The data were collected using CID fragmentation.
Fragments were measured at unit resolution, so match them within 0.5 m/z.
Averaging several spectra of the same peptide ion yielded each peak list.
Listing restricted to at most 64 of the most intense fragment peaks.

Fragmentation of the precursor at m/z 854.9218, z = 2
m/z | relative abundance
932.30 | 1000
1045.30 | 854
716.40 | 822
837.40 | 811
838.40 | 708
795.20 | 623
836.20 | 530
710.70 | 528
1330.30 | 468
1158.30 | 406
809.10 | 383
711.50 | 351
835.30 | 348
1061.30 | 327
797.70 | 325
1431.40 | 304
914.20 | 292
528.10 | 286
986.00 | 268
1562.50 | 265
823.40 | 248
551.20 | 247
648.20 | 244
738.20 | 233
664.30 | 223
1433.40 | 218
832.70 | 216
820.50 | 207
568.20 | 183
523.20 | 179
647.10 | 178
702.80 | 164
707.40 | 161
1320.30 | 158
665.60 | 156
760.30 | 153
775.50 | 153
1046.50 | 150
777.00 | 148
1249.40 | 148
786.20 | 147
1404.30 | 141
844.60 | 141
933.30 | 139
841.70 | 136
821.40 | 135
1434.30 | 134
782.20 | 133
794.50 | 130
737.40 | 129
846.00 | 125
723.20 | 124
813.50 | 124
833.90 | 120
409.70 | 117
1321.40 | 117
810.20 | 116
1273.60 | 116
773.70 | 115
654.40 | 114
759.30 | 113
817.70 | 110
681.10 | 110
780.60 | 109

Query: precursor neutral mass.
1707.829 Da, where the mass equals 2 times (m/z − 1.00728).

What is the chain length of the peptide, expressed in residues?
Its length is 15 residues.

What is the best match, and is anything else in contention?
NYTGDILHFGMALEK
Estimated probability: 99%

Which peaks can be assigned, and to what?
648.20 (y6) | 795.20 (y7) | 932.30 (y8) | 1045.30 (y9) | 1158.30 (y10) | 1273.60 (y11) | 1330.30 (y12) | 665.60 (y12^2+) | 1431.40 (y13) | 716.40 (y13^2+) | 797.70 (y14^2+) | 551.20 (b5) | 664.30 (b6) | 914.20 (b8) | 1061.30 (b9) | 1249.40 (b11) | 1320.30 (b12) | 1433.40 (b13) | 1562.50 (b14) | 647.10 (b6-17) | 759.30 (b7-18) | 523.20 (y9^2+ or a5) | 846.00 (parent-18^2+) | 933.30 (y8 isotope) | 1046.50 (y9 isotope) | 1321.40 (b12 isotope) | 1434.30 (b13 isotope)

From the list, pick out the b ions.
b5, b6, b8, b9, b11, b12, b13 and b14.

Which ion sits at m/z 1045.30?
The m/z 1045.30 peak is y9, meaning the last 9 residues (LHFGMALEK), charge 1+.